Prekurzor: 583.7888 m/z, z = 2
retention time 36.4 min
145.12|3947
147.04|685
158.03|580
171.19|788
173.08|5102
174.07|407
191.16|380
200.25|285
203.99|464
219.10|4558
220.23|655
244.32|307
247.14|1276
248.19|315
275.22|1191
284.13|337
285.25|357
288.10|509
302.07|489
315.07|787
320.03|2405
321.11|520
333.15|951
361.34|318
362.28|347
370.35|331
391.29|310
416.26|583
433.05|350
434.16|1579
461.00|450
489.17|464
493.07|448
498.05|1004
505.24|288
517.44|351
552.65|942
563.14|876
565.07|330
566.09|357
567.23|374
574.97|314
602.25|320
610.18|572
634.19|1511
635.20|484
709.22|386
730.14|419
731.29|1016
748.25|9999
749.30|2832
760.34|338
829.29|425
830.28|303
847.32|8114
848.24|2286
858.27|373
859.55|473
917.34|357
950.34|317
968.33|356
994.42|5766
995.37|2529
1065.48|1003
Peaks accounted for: y1 +K 147.04, y3 +GE 333.15, y4 +T 434.16, y5 +E 563.14, y6 +A 634.19, y7 +N 748.25, y8 +V 847.32, y9 +F 994.42, y9++ 498.05, y10 +A 1065.48, b2 +TA 173.08, b3 +F 320.03, y3-H2O 315.07, y7-NH3 731.29, y8-H2O 829.29, b3-H2O 302.07, a2 145.12, a5 505.24, y6 M+1 635.20, y7 M+1 749.30, y8 M+1 848.24, y9 M+1 995.37
Hits:
#1 TAFVNAETGEK | firm
Elemental formula: C50H79N13O19 | Theoretical neutral mass: 1165.5615 Da | Bond coverage: 9 of 10 | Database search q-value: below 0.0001 | Precursor neutral mass: 1165.563 Da

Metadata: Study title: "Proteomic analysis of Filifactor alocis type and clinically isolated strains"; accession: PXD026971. organism=Filifactor alocis. Proteolysis: trypsin. Which instrument and fragmentation? Orbitrap Fusion and HCD. Fragment masses are of low resolution, good to about 0.5 m/z.